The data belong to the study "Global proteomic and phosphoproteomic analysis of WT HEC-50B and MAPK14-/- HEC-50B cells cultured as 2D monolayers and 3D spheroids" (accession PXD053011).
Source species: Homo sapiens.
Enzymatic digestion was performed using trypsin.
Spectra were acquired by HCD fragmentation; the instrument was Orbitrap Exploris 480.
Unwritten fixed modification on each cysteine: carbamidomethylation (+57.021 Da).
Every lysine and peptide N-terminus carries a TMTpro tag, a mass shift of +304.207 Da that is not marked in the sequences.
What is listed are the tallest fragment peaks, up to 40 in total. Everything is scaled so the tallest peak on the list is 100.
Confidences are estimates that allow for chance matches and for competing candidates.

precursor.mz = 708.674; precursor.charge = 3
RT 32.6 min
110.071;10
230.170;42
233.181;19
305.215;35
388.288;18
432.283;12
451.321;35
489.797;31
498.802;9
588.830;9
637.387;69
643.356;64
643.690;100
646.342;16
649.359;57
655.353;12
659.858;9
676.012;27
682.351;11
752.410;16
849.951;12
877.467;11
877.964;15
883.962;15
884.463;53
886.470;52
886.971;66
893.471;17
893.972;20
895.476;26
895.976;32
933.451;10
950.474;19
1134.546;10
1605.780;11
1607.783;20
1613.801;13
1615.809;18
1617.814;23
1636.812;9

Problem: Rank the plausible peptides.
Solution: GKS(ph)DS(ph)EDGEK
Estimated confidence: 99%

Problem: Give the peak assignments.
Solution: 451.321 y_1, 637.387 y_3, 752.410 y_4, 950.474 y_6-98, 432.283 b_3-98(2+), 489.797 b_4-98(2+), 676.012 precursor-98(3+), 305.215 tag ion

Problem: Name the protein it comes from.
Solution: AP-3 complex subunit beta-1 (AP3B1, O00203), residues 748 to 757.

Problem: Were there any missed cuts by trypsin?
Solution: No cut occurred after K2, so the count is 1.